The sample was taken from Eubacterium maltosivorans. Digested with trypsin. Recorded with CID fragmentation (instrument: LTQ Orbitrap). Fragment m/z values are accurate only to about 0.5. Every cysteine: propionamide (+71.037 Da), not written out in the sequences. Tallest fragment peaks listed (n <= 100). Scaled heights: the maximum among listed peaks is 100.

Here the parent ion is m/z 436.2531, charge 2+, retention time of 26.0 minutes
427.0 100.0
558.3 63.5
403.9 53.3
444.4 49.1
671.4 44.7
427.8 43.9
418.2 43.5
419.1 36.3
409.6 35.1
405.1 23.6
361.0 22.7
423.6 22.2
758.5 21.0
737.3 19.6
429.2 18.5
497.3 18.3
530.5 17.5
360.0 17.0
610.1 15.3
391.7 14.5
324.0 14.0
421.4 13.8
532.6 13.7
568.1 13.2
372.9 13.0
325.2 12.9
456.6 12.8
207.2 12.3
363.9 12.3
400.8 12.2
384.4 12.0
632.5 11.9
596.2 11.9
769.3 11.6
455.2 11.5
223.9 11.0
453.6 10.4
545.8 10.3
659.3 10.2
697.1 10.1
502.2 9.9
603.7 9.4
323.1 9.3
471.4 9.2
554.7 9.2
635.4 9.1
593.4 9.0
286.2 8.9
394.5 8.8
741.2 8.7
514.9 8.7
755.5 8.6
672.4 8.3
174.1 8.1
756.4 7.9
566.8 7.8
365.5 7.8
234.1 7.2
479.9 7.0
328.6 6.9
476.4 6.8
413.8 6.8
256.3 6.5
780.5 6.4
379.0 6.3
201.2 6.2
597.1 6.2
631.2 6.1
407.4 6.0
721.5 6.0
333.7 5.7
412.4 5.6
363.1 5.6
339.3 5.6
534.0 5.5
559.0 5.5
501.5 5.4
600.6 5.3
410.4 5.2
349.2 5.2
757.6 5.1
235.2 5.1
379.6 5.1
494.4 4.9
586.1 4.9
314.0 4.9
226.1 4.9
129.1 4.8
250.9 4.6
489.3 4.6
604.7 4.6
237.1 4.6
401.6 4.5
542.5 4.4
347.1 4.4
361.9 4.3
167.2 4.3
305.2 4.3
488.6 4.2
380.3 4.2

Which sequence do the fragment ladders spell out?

The precursor at m/z 436.2531 with charge 2+ has a neutral mass of 870.492 Da.

Reading from the C-terminal end, the y series starts at water plus a proton (19.018):
y 347.1: +328.1 = a stretch that the mass alone does not identify
y 444.4: +97.3 = P
y 558.3: +113.9 = N
y 671.4: +113.1 = L/I
y 758.5: +87.1 = S
Remainder from the last y ion to MH+: 113.0 = L/I

We read the b series from the N-terminus, starting from a proton (1.007):
b2 201.2: +200.2 = possibly A + E, or L/I + S, or T + V
b 596.2: +395.0 = a stretch that the mass alone does not identify
Final b -> MH+ less water: 257.3 = possibly A + W, or E + K/Q, or R + T

The complement of y 347.1 lies 70.8 from b 596.2: A

Partial sequence: LSLNPA[257.3 Da]. Read L as L or I.

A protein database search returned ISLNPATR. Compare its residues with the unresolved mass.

- TR: calculated 257.149, observed 257.3
Calculated mass 870.492 Da; observed 870.492 Da.

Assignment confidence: almost certain
Annotated peaks: 347.1 -> y3 | 444.4 -> y4 | 558.3 -> y5 | 671.4 -> y6 | 758.5 -> y7 | 201.2 -> b2 | 596.2 -> b6 | 286.2 -> a3 | 427.0 -> p-H2O 2+ | 597.1 -> b6 M+1 | 672.4 -> y6 M+1